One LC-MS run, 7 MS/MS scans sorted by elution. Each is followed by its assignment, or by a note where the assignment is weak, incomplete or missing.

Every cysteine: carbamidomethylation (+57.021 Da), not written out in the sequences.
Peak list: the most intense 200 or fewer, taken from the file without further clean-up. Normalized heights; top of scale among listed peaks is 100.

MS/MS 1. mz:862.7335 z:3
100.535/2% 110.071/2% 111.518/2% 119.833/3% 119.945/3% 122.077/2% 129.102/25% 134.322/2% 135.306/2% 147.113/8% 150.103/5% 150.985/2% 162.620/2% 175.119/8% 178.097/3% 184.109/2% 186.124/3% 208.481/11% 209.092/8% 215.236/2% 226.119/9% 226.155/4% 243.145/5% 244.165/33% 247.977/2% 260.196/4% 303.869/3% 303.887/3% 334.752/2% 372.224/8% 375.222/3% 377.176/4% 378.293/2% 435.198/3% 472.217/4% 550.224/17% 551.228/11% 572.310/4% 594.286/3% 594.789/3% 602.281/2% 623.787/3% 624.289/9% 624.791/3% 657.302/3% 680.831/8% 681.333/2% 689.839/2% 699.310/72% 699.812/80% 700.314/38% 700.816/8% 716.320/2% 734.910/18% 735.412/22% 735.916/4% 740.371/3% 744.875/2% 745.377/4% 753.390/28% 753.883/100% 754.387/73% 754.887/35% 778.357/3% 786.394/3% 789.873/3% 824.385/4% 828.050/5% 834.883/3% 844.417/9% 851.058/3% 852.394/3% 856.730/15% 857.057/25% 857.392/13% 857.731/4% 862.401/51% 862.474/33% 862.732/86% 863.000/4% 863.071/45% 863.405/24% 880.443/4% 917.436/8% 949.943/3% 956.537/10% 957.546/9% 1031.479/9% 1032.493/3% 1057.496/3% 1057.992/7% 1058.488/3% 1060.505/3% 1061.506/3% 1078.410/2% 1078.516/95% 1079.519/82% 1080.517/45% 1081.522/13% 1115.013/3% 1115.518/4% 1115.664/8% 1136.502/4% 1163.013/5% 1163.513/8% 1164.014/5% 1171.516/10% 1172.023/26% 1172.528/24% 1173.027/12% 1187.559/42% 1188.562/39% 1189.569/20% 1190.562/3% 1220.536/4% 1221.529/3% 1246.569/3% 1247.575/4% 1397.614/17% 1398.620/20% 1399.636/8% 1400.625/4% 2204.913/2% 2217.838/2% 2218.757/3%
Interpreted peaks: 110.071: imm. H; 122.077: b2 2+; 129.102: y1-H2O; 147.113: y1; 226.119: b2-NH3; 226.155: y2-H2O; 243.145: b2; 244.165: y2; 372.224: y4; 472.217: b4; 680.831: b12 2+; 681.333: b12 2+ M+1; 786.394: y8; 824.385: y23 3+; 834.883: b15 2+; 856.730: prec-NH3 3+; 857.057: prec-NH3 3+ M+1; 857.392: prec-NH3 3+ M+2; 857.731: prec-NH3 3+ M+3; 862.401: prec 3+; 862.732: prec 3+ M+1; 863.071: prec 3+ M+2; 863.405: prec 3+ M+3; 917.436: y9; 949.943: b17 2+; 1031.479: y10; 1057.496: y20 2+; 1057.992: y20 2+ M+1; 1058.488: y20 2+ M+2; 1115.013: y21 2+; 1115.518: y21 2+ M+1; 1163.013: b22-NH3 2+; 1163.513: y22-NH3 2+; 1164.014: y22-NH3 2+ M+1; 1171.516: b22 2+; 1172.023: y22 2+; 1172.528: y22 2+ M+1; 1173.027: y22 2+ M+2
Proposed peptide: NKNDSEKEQISSGHNMVEGEGAPK picked at isotope +1
Conf.: 0.90
Elemental formula: C104H169N33O42S
Backbone bonds with an ion: 12 of 23

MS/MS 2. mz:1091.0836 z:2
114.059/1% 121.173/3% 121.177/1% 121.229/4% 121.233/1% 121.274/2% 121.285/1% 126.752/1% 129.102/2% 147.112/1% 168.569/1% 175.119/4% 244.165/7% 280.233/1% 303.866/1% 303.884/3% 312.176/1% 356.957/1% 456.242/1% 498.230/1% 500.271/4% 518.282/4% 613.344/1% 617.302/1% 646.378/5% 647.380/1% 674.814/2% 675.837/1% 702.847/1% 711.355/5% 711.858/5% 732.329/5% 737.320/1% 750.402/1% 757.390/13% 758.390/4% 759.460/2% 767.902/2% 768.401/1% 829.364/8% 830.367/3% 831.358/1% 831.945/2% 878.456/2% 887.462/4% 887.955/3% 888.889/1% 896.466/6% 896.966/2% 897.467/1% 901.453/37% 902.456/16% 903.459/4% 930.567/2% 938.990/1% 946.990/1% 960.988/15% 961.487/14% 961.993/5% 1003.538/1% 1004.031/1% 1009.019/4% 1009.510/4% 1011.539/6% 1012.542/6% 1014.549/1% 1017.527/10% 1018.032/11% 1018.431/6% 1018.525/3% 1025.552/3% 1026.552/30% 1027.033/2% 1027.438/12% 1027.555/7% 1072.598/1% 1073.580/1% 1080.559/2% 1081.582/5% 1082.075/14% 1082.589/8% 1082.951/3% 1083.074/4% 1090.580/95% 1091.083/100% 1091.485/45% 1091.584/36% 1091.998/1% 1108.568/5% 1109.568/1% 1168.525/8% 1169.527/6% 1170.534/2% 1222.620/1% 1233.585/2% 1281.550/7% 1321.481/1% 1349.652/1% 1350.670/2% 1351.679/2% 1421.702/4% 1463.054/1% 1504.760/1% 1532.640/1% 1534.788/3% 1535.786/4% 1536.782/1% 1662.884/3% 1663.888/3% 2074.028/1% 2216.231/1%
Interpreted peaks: 129.102: y1-H2O; 147.112: y1; 500.271: y4-H2O; 518.282: y4; 613.344: b5; 646.378: y5; 647.380: y5 M+1; 675.837: b11 2+; 702.847: b12-NH3 2+; 711.355: b12 2+; 711.858: b12 2+ M+1; 750.402: b6; 759.460: y6; 767.902: b13 2+; 768.401: b13 2+ M+1; 831.945: b14 2+; 878.456: b7; 887.462: b15-H2O 2+; 896.466: b15 2+; 896.966: b15 2+ M+1; 897.467: b15 2+ M+2; 960.988: b16 2+; 961.487: b16 2+ M+1; 961.993: b16 2+ M+2; 1009.019: b17-NH3 2+; 1017.527: b17 2+; 1018.032: b17 2+ M+1; 1018.525: b17 2+ M+2; 1072.598: y9; 1081.582: prec-H2O 2+; 1082.075: prec-NH3 2+; 1090.580: prec 2+; 1091.083: prec 2+ M+1; 1091.584: prec 2+ M+2; 1108.568: b9; 1109.568: b9 M+1; 1222.620: b10; 1350.670: b11; 1351.679: b11 M+1; 1421.702: b12; 1534.788: b13; 1535.786: b13 M+1; 1536.782: b13 M+2; 1662.884: b14; 1663.888: b14 M+1
Proposed peptide: RTVQQHQMVNQALKEEIK picked at isotope +1
Conf.: 0.99
Elemental formula: C92H158N30O29S
Backbone bonds with an ion: 12 of 17

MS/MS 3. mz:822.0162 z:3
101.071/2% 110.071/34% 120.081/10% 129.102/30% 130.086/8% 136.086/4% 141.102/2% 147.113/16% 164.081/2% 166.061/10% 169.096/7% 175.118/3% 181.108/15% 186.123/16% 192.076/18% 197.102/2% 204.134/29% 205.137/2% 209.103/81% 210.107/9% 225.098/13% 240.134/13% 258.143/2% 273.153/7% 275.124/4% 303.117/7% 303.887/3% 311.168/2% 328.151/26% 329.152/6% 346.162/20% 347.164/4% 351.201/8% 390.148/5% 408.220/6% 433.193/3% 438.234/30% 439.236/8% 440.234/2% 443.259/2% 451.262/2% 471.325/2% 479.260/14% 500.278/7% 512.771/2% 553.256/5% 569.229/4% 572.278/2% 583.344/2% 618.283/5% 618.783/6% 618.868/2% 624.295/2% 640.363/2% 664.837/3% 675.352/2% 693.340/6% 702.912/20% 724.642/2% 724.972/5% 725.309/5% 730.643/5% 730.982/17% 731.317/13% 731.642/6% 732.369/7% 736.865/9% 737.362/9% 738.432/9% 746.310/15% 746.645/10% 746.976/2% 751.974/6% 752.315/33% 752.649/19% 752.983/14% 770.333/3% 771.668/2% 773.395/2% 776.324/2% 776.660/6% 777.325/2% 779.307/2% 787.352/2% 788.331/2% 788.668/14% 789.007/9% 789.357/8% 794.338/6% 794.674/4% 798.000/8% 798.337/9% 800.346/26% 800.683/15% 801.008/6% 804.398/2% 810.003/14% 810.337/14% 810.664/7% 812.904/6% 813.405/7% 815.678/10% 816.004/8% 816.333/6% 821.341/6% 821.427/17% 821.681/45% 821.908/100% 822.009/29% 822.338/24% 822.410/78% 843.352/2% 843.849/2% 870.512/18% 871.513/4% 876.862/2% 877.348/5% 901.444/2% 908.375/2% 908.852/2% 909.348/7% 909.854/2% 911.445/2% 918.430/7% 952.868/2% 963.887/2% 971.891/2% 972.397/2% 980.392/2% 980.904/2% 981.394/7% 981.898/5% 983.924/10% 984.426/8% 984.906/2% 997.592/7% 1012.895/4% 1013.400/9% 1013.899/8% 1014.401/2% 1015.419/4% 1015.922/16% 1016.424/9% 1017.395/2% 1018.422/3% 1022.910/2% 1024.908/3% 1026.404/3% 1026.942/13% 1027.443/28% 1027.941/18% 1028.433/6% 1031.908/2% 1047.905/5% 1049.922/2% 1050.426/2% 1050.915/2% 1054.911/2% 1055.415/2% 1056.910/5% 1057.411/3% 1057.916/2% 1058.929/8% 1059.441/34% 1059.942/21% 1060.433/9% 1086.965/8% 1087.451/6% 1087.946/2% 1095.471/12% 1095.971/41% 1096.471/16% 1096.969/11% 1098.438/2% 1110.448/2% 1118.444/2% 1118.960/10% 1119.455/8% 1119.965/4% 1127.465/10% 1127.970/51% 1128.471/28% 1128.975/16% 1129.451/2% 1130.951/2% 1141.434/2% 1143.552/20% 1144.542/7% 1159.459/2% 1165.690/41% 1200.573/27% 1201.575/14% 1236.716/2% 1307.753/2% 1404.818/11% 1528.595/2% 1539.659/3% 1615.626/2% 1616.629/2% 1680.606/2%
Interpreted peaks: 101.071: imm. Q; 110.071: imm. H; 120.081: imm. F; 129.102: y1-H2O; 130.086: y1-NH3; 147.113: y1; 181.108: a2; 186.123: y2-H2O; 204.134: y2; 205.137: y2 M+1; 209.103: b2; 210.107: b2 M+1; 328.151: b3-H2O; 329.152: b3-H2O M+1; 346.162: b3; 347.164: b3 M+1; 351.201: y3; 433.193: b4; 438.234: y4; 439.236: y4 M+1; 553.256: y5; 618.283: y10 2+; 618.783: y10 2+ M+1; 624.295: y6; 770.333: y7-NH3; 777.325: b7; 787.352: y7; 815.678: prec-NH3 3+; 821.341: prec 3+; 821.681: prec 3+ M+1; 822.009: prec 3+ M+2; 822.338: prec 3+ M+3; 843.352: y14 2+; 843.849: y14 2+ M+1; 971.891: y16 2+; 972.397: y16 2+ M+1; 1012.895: b17 2+; 1013.400: b17 2+ M+1; 1013.899: b17 2+ M+2; 1014.401: b17 2+ M+3; 1015.419: y17 2+; 1015.922: y17 2+ M+1; 1016.424: y17 2+ M+2; 1026.942: y18-CH4SO 2+; 1027.443: y18-CH4SO 2+ M+1; 1027.941: y18-CH4SO 2+ M+2; 1047.905: b18-NH3 2+; 1049.922: y18-H2O 2+; 1050.426: y18-H2O 2+ M+1; 1058.929: y18 2+; 1095.471: y19-CH4SO 2+; 1095.971: y19-CH4SO 2+ M+1; 1096.471: y19-CH4SO 2+ M+2; 1096.969: y19-CH4SO 2+ M+3; 1098.438: b10; 1118.444: y19-H2O 2+; 1118.960: y19-NH3 2+; 1119.455: y19-NH3 2+ M+1; 1119.965: y19-NH3 2+ M+2; 1127.465: y19 2+; 1127.970: y19 2+ M+1; 1128.471: y19 2+ M+2; 1128.975: y19 2+ M+3; 1528.595: b13-H2O
Proposed peptide: AHHSSQEM(ox)SSEYREYADSFGK picked at isotope +2
Conf.: 0.90
Elemental formula: C103H148N30O39S
Backbone bonds with an ion: 14 of 20

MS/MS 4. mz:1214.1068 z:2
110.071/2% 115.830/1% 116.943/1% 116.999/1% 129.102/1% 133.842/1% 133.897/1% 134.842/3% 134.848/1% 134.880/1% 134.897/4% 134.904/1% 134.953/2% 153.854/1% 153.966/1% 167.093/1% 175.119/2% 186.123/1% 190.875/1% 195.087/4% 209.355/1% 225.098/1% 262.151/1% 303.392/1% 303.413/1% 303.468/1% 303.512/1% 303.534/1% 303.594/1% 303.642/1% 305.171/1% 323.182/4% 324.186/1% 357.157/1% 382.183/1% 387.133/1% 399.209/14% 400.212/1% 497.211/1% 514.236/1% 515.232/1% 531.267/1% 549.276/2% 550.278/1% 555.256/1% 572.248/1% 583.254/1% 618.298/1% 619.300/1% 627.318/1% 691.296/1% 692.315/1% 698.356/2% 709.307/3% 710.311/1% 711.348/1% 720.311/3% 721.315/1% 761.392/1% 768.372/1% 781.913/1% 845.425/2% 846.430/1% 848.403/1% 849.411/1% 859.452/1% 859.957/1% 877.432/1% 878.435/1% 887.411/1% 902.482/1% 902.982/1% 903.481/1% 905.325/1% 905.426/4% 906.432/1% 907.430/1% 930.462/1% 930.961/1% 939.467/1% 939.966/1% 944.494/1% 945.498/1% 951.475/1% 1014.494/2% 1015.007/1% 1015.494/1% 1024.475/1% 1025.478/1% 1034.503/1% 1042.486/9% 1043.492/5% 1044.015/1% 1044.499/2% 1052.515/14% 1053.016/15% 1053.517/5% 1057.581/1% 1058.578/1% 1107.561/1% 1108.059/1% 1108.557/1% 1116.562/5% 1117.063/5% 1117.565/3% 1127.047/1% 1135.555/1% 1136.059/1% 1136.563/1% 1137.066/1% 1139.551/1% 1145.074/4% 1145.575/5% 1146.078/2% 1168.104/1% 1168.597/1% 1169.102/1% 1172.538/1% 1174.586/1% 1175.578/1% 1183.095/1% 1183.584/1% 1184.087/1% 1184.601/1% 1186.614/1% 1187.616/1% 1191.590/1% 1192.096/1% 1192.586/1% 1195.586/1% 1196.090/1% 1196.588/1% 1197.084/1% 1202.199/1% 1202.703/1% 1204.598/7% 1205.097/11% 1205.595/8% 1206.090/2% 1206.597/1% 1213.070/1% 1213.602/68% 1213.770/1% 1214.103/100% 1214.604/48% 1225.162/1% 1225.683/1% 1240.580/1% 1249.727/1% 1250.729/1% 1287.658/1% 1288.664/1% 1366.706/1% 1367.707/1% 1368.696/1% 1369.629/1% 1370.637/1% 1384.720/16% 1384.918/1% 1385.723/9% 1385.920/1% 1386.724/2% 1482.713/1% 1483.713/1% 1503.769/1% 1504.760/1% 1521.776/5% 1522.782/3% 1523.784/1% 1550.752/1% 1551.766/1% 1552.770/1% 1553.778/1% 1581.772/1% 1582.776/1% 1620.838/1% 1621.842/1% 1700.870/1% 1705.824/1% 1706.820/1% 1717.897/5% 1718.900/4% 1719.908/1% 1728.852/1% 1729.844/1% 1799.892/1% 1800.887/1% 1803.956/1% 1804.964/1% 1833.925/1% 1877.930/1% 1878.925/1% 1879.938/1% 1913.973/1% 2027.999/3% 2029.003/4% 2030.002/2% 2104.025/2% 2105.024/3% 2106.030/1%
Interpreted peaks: 110.071: imm. H; 167.093: a2; 175.119: y1; 186.123: int(GK); 195.087: b2; 225.098: int(HS); 262.151: y2; 305.171: b3-H2O; 323.182: b3; 324.186: b3 M+1; 357.157: int(CPV); 382.183: y3-NH3; 387.133: int(PEC); 399.209: y3; 400.212: y3 M+1; 497.211: y4-NH3; 514.236: y4; 531.267: b5-H2O; 549.276: b5; 550.278: b5 M+1; 583.254: int(PECPV); 627.318: y5; 691.296: b6-H2O; 698.356: y6; 709.307: b6; 710.311: b6 M+1; 720.311: int(PECPVH); 721.315: int(PECPVH) M+1; 761.392: y13 2+; 845.425: y7; 846.430: y7 M+1; 859.452: y15 2+; 859.957: y15 2+ M+1; 877.432: a8; 878.435: a8 M+1; 887.411: b8-H2O; 905.426: b8; 906.432: b8 M+1; 907.430: b8 M+2; 930.462: y16-H2O 2+; 930.961: y16-H2O 2+ M+1; 939.467: y16 2+; 939.966: y16 2+ M+1; 944.494: y8; 945.498: y8 M+1; 1014.494: b18 2+; 1024.475: b9-H2O; 1025.478: b9-H2O M+1; 1042.486: b9; 1043.492: b9 M+1; 1044.499: b9 M+2; 1052.515: y18 2+; 1053.016: y18 2+ M+1; 1053.517: y18 2+ M+2; 1057.581: y9; 1058.578: y9 M+1; 1107.561: y19-H2O 2+; 1108.059: y19-H2O 2+ M+1; 1108.557: y19-H2O 2+ M+2; 1116.562: y19 2+; 1117.063: y19 2+ M+1; 1117.565: y19 2+ M+2; 1145.074: y20 2+; 1145.575: y20 2+ M+1; 1146.078: y20 2+ M+2; 1186.614: y10; 1187.616: y10 M+1; 1204.598: prec-H2O 2+; 1205.097: prec-NH3 2+; 1205.595: prec-NH3 2+ M+1; 1206.090: prec-NH3 2+ M+2; 1206.597: prec-NH3 2+ M+3; 1213.602: prec 2+; 1214.103: prec 2+ M+1; 1214.604: prec 2+ M+2; 1240.580: b11; 1287.658: y11; 1288.664: y11 M+1; 1366.706: y12-H2O; 1367.707: y12-H2O M+1; 1369.629: b12; 1370.637: b12 M+1; 1384.720: y12; 1385.723: y12 M+1; 1386.724: y12 M+2; 1482.713: b13; 1483.713: b13 M+1; 1503.769: y13-H2O; 1504.760: y13-NH3; 1521.776: y13; 1522.782: y13 M+1; 1523.784: y13 M+2; 1553.778: a14; 1581.772: b14; 1582.776: b14 M+1; 1620.838: y14; 1621.842: y14 M+1; 1700.870: y15-NH3; 1717.897: y15; 1718.900: y15 M+1; 1719.908: y15 M+2; 1728.852: b15; 1729.844: b15 M+1; 1799.892: b16; 1800.887: b16 M+1; 1877.930: y16; 1878.925: y16 M+1; 1879.938: y16 M+2; 2027.999: b18; 2029.003: b18 M+1; 2030.002: b18 M+2; 2104.025: y18; 2105.024: y18 M+1; 2106.030: y18 M+2
Proposed peptide: HGKPECPVHPTELVFALDHSR picked at isotope +1
Conf.: 0.99
Elemental formula: C107H164N32O31S
Backbone bonds with an ion: 19 of 20

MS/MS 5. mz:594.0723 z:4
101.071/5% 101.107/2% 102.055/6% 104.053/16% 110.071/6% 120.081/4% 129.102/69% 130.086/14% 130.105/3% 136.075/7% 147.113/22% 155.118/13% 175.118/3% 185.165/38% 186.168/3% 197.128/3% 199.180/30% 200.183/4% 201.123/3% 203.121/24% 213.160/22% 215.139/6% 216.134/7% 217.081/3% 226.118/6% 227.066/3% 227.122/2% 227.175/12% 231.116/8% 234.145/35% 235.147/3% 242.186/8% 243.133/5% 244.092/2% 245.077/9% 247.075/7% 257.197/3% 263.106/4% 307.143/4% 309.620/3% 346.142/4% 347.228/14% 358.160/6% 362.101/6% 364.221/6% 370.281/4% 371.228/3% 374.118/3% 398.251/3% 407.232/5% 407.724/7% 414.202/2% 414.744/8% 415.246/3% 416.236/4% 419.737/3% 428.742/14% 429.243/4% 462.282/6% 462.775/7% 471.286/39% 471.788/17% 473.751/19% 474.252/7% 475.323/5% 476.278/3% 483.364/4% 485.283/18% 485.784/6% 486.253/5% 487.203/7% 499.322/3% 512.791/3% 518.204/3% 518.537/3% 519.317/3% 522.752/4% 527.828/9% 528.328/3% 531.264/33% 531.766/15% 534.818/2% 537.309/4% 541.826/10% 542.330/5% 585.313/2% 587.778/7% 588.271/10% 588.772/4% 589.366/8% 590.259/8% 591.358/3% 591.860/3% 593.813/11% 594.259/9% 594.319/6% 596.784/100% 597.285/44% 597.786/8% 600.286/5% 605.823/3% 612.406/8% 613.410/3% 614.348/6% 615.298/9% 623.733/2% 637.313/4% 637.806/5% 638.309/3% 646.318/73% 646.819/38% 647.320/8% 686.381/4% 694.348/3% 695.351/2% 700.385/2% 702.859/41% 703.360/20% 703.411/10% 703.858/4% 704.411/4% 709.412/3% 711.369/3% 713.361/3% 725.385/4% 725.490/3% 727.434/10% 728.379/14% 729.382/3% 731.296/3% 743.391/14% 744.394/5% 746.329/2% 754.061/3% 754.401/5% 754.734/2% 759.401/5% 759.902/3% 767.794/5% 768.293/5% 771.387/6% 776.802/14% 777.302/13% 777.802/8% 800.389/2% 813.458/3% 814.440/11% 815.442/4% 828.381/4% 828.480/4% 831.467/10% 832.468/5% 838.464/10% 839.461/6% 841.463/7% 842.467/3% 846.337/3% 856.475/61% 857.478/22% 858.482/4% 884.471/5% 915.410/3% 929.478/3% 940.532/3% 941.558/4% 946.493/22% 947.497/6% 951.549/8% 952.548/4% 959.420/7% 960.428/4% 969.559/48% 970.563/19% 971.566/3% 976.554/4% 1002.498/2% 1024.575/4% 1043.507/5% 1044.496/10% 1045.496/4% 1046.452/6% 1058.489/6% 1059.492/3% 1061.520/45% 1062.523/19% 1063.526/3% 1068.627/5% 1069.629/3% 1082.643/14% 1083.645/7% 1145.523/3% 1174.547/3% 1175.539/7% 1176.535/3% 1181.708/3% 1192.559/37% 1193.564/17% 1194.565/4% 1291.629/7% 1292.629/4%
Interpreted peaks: -
Proposed peptide: none found

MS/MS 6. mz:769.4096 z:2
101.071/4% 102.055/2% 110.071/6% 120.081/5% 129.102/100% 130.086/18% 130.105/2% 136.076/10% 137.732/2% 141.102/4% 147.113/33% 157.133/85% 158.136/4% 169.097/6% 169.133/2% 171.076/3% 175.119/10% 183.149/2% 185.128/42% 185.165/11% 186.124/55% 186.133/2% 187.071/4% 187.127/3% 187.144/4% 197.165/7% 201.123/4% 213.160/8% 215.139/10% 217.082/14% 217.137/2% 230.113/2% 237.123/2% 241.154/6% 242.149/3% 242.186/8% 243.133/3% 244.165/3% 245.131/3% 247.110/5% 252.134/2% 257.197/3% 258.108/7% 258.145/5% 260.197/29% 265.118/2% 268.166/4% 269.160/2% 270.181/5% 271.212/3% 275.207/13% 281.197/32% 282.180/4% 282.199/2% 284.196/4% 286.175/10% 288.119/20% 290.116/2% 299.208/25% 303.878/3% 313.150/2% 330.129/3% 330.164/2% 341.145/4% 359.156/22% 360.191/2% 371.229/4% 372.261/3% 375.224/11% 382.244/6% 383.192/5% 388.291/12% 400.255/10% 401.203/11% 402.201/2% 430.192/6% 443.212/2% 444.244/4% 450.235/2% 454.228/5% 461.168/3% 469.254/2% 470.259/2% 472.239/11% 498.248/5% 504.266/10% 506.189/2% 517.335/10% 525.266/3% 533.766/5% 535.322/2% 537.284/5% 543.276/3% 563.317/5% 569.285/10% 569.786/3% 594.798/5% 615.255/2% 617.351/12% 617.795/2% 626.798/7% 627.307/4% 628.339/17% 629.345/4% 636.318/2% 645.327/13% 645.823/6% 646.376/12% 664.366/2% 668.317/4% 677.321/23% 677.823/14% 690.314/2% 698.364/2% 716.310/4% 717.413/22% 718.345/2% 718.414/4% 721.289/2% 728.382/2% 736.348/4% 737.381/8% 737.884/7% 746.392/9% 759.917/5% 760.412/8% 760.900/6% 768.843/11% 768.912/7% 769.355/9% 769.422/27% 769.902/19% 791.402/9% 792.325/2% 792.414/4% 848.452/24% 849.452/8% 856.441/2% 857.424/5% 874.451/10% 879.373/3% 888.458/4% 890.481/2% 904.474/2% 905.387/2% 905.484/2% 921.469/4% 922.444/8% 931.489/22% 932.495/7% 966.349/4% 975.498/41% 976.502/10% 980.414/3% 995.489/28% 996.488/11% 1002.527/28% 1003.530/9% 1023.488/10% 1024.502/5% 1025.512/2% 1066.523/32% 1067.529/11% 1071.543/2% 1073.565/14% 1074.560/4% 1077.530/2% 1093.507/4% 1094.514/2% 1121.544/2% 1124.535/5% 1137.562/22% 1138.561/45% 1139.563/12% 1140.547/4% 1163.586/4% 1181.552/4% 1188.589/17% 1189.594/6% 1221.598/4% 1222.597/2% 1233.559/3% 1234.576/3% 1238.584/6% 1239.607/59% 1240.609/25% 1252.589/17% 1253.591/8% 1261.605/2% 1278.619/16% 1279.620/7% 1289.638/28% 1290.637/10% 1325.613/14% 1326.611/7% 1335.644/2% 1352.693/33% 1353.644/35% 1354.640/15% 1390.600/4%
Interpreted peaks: 101.071: imm. Q; 102.055: imm. E; 129.102: y1-H2O; 130.086: y1-NH3; 130.105: y1-H2O M+1; 136.076: imm. Y; 147.113: y1; 169.097: b2-NH3; 186.124: b2; 187.127: b2 M+1; 242.186: y2-H2O; 260.197: y2; 271.212: a3; 281.197: b3-H2O; 282.180: b3-NH3; 282.199: b3-H2O M+1; 299.208: b3; 341.145: int(TQQ(deam)-H2O); 359.156: int(TQQ(deam)); 372.261: a4; 375.224: y3; 382.244: b4-H2O; 400.255: b4; 472.239: int(TQQ(deam)L); 504.266: y4; 535.322: a5; 563.317: b5; 617.351: y5; 664.366: b6; 728.382: y6-H2O; 746.392: y6; 760.900: prec-NH3 2+; 856.441: y7-H2O; 857.424: y7-NH3; 874.451: y7; 921.469: b8; 975.498: y8; 976.502: y8 M+1; 1121.544: y9-NH3; 1138.561: y9; 1139.563: y9 M+1; 1163.586: b10; 1221.598: y10-H2O; 1222.597: y10-H2O M+1; 1239.607: y10; 1240.609: y10 M+1; 1278.619: b11; 1279.620: b11 M+1; 1352.693: y11
Proposed peptide: GKLTYTQQ(deam)LEDLK
Conf.: 0.98
Elemental formula: C68H112N16O24
Backbone bonds with an ion: 11 of 12

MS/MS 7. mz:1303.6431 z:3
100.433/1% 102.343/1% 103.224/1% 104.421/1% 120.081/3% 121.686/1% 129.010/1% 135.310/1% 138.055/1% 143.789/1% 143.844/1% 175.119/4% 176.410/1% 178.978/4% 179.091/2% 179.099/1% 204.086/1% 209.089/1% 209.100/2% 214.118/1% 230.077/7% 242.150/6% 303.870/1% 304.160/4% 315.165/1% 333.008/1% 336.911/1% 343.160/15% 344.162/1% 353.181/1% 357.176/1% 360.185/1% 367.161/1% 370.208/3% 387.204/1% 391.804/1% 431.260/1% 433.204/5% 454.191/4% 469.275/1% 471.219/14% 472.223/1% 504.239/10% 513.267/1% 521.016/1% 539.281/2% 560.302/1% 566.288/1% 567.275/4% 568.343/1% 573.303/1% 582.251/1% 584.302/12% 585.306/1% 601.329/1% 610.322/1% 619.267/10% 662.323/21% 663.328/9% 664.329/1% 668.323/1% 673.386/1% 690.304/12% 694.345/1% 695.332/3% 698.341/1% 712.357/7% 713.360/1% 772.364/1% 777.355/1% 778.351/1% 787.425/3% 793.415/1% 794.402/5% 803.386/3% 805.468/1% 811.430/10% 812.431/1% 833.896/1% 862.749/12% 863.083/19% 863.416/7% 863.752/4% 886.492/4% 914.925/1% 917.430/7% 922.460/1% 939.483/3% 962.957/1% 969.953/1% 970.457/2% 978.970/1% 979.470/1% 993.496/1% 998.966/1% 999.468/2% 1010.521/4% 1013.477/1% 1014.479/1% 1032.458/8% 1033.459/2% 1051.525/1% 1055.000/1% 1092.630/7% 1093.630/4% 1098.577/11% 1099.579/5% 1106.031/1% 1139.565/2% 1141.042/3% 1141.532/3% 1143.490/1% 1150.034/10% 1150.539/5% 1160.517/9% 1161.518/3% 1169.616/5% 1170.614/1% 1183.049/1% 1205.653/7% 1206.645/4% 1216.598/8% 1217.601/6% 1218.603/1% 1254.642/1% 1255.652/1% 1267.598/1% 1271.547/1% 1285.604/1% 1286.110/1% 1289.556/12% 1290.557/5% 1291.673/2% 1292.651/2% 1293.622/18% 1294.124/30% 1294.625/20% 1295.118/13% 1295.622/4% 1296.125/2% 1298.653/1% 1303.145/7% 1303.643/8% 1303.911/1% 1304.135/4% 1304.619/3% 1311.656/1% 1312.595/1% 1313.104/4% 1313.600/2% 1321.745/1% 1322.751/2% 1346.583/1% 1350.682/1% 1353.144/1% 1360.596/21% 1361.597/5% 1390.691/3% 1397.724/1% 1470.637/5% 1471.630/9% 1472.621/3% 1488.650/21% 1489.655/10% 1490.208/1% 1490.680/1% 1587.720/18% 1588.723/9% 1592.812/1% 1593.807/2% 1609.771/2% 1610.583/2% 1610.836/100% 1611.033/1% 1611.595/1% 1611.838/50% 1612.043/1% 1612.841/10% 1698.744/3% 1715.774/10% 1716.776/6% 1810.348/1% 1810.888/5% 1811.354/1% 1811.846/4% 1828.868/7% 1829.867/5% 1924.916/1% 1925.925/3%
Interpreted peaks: 175.119: y1; 304.160: y2; 343.160: int(NDL); 344.162: int(NDL) M+1; 353.181: b3-H2O; 370.208: int(QLQ); 433.204: y3; 471.219: int(QDNL); 472.223: int(QDNL) M+1; 504.239: y4; 619.267: y5; 690.304: y6; 698.341: b12 2+; 803.386: y7; 917.430: y8; 1032.458: y9; 1033.459: y9 M+1; 1143.490: y10-NH3; 1160.517: y10; 1161.518: y10 M+1; 1217.601: y32 3+; 1271.547: y11-H2O; 1289.556: y11; 1290.557: y11 M+1; 1360.596: y12; 1361.597: y12 M+1; 1470.637: y13-H2O; 1471.630: y13-NH3; 1472.621: y13-NH3 M+1; 1488.650: y13; 1489.655: y13 M+1
Proposed peptide: QELEETHVSITQEKNDLALQLQAEQDNLADAEER picked at isotope +1
Conf.: 0.80
Next best: QELEETHVSITQEKN(deam)DLALQLQAEQDNLADAEER, 0.05

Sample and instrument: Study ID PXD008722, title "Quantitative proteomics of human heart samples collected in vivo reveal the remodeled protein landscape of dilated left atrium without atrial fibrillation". The sample material stems from Homo sapiens. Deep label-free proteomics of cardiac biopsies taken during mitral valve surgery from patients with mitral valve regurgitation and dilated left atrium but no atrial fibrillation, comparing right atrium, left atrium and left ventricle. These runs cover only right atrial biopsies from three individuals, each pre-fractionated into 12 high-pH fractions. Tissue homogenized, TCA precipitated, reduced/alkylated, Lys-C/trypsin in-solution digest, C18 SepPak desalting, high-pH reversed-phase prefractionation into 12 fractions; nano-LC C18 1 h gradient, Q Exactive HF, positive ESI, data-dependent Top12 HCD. Recorded for this sample: material: right atrium biopsy; clinical group: mitral valve regurgitation; fraction: 9. The protease used was trypsin. Fragmentation was carried out by HCD.